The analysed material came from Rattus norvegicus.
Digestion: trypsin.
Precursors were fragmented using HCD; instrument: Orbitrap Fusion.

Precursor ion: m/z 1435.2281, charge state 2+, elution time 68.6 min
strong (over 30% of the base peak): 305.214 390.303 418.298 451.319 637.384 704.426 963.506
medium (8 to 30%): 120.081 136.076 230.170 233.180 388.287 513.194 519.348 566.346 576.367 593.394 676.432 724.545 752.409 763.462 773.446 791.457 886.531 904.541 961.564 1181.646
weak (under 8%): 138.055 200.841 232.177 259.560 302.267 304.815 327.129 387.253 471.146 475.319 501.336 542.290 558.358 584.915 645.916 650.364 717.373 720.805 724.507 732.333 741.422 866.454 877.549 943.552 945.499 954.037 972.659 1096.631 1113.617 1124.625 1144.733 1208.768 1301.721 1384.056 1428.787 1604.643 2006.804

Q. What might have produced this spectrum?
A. [TMTpro]-ITGQSLGYGFVNYSDPNDADK[TMTpro]
Reliability: 99%
Lower-ranked matches: nothing close

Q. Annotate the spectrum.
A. 451.319 y1, 566.346 y2, 637.384 y3, 752.409 y4, 866.454 y5, 963.506 y6, 418.298 b1, 519.348 b2, 576.367 b3, 704.426 b4, 791.457 b5, 904.541 b6, 961.564 b7, 1124.625 b8, 1181.646 b9, 945.499 y6-H2O, 501.336 b2-H2O, 558.358 b3-H2O, 773.446 b5-H2O, 886.531 b6-H2O, 943.552 b7-H2O, 390.303 a1, 676.432 a4, 763.462 a5, 1096.631 a8, 327.129 internal-DPN, 513.194 internal-PNDAD, 120.081 immonium F, 136.076 immonium Y, 305.214 tag ion

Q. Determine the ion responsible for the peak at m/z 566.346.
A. At m/z 566.346 the ion is y2, which denotes the last 2 residues (DK), charge 1+.

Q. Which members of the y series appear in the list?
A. y1, y2, y3, y4, y5 and y6.